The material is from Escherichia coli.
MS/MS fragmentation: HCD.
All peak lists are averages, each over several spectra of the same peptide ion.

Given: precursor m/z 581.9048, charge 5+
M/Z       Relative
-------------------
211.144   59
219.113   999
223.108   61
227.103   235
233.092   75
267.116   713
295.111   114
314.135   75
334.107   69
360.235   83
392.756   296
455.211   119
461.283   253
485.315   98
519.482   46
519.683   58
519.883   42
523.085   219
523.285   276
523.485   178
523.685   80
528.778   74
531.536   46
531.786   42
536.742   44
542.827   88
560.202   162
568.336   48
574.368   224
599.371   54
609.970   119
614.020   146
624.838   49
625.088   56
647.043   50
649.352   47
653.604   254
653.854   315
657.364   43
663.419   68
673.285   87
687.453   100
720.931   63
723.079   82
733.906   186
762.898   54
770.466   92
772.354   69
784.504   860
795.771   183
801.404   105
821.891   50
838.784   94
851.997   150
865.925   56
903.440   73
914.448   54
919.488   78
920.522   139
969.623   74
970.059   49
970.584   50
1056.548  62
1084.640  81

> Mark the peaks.
211.144,internal PL
227.103,internal PE
267.116,a2
295.111,b2
314.135,internal PES
334.107,internal SMD
360.235,y3
392.756,y7++
461.283,y4
485.315,y9++
523.085,y23^5
523.285,y23^5 M+1
523.485,y23^5 M+2
523.685,y23^5 M+3
542.827,y10++
560.202,internal PESMD
568.336,y15+++
574.368,y5
599.371,y11++
614.020,y16+++
647.043,y17+++
663.419,y12++
673.285,internal PESMDI
687.453,y6
720.931,y13++
723.079,y19+++
770.466,y14++
784.504,y7
795.771,y21+++
838.784,y22+++
851.997,y15++
920.522,y16++
969.623,y9
970.059,y17++
1084.640,y10

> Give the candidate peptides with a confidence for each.
YMPESMDIVHYVDKLDGKPLLTGKR
ID confidence: secure